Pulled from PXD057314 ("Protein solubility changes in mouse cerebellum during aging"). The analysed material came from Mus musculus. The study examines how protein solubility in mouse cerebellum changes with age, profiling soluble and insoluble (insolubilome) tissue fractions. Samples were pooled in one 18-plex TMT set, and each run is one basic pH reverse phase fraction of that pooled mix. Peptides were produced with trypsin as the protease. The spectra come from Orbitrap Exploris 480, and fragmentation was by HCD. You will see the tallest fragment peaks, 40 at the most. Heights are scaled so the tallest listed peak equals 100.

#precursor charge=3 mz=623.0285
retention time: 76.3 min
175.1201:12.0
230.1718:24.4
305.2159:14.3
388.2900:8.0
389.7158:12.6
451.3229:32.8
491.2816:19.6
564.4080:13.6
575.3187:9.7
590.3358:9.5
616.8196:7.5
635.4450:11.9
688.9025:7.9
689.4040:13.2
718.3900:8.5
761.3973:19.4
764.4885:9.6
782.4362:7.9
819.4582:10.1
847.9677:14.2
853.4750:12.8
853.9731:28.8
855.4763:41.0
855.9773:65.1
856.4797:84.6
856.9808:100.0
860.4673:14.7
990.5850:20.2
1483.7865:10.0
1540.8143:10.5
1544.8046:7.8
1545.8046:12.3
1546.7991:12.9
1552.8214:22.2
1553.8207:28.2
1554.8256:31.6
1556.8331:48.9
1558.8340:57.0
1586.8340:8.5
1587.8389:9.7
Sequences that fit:
1. [TMTpro]-GEMRVPEEALK[TMTpro] [confident, 99%]
Modifications: a TMTpro tag on the N-terminus and a TMTpro tag on K11; Theoretical neutral mass: 1866.0530 Da; Share of listed intensity explained: 22%; Cleavages seen: 7 of 10; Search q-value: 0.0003
Peaks accounted for: 305.2159 intact tag, 389.7158 b4++, 451.3229 y1+, 491.2816 b2+, 564.4080 y2+, 616.8196 b8++, 635.4450 y3+, 688.9025 y9++, 689.4040 y9++ isotope, 761.3973 b4-NH3+, 764.4885 y4+, 860.4673 b5-NH3+, 990.5850 y6+